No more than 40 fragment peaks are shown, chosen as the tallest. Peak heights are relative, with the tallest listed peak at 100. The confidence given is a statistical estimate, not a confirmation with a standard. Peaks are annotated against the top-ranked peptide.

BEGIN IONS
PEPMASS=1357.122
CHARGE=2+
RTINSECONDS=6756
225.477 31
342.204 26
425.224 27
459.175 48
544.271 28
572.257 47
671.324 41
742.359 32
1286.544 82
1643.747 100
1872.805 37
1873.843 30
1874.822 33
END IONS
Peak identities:
ion	m/z
y3	425.224
y10	1286.544
y13	1643.747
y15	1872.805
b4	459.175
b5	572.257
b6	671.324
b7	742.359
internal VEL	342.204
Leading candidate: DDVELVAVNDPFISTDYMTYMFK (90%)
Molecular formula: C123H181N25O40S2
Theoretical neutral mass: 2712.2339 Da
Matched intensity: 78%
Bond coverage: 8 of 22
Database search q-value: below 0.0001

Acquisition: The biological material was derived from Solanum lycopersicum. Recorded for this sample: strain: Micro-Tom; material: stamens from 10 mm floral buds. The enzyme used for digestion was trypsin. Spectra from Q Exactive.